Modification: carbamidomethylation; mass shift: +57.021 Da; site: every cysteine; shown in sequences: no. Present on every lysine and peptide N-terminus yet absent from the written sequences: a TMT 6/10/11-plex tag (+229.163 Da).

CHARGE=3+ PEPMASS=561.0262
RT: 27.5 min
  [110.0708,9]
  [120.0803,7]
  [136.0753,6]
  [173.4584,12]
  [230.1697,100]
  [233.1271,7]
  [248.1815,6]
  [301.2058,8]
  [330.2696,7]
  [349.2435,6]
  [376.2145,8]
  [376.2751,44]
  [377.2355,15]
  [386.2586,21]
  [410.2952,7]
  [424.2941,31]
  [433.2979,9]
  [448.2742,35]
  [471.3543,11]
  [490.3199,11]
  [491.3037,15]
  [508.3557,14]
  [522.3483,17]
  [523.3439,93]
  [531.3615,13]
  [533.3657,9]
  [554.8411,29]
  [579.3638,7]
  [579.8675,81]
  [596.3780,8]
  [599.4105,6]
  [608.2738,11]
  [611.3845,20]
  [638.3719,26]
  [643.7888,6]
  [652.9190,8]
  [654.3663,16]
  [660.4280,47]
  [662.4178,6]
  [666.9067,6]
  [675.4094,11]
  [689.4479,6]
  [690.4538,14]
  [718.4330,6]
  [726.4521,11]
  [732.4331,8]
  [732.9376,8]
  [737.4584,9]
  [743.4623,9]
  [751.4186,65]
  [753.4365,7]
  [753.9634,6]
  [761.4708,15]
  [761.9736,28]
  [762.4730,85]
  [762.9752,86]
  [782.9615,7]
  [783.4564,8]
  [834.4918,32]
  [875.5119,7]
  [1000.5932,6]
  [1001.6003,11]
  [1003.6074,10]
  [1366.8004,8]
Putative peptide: FLKPVN[+0.9840]FK
Match confidence: confident, 99%
Calculated mass: 1680.0583 Da
Mass error: -0.9 ppm
Matched intensity: 38%
Backbone bonds with an ion: 6 of 7
Stretches of unproven order: P4-V5
Ion assignments:
  [110.0708,9] = unknown
  [120.0803,7] = imm(F)
  [136.0753,6] = unknown
  [173.4584,12] = unknown
  [230.1697,100] = whole tag
  [233.1271,7] = unknown
  [248.1815,6] = unknown
  [301.2058,8] = unknown
  [330.2696,7] = unknown
  [349.2435,6] = a1
  [376.2145,8] = unknown
  [376.2751,44] = y1
  [377.2355,15] = b1
  [386.2586,21] = unknown
  [410.2952,7] = unknown
  [424.2941,31] = b3(2+)
  [433.2979,9] = unknown
  [448.2742,35] = unknown
  [471.3543,11] = unknown
  [490.3199,11] = b2
  [491.3037,15] = unknown
  [508.3557,14] = unknown
  [522.3483,17] = b5(2+)
  [523.3439,93] = y2
  [531.3615,13] = unknown
  [533.3657,9] = unknown
  [554.8411,29] = unknown
  [579.3638,7] = unknown
  [579.8675,81] = b6(2+)
  [596.3780,8] = y6(2+)
  [599.4105,6] = unknown
  [608.2738,11] = unknown
  [611.3845,20] = unknown
  [638.3719,26] = y3
  [643.7888,6] = unknown
  [652.9190,8] = y7(2+)
  [654.3663,16] = unknown
  [660.4280,47] = unknown
  [662.4178,6] = unknown
  [666.9067,6] = unknown
  [675.4094,11] = unknown
  [689.4479,6] = unknown
  [690.4538,14] = unknown
  [718.4330,6] = unknown
  [726.4521,11] = unknown
  [732.4331,8] = unknown
  [732.9376,8] = unknown
  [737.4584,9] = unknown
  [743.4623,9] = unknown
  [751.4186,65] = unknown
  [753.4365,7] = unknown
  [753.9634,6] = unknown
  [761.4708,15] = unknown
  [761.9736,28] = unknown
  [762.4730,85] = unknown
  [762.9752,86] = unknown
  [782.9615,7] = unknown
  [783.4564,8] = unknown
  [834.4918,32] = y5
  [875.5119,7] = unknown
  [1000.5932,6] = unknown
  [1001.6003,11] = unknown
  [1003.6074,10] = unknown
  [1366.8004,8] = unknown

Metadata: Source species: Arabidopsis thaliana. Recorded for this sample: material: seedling. Proteolysis: trypsin. Fragmentation: HCD; instrument: Q Exactive.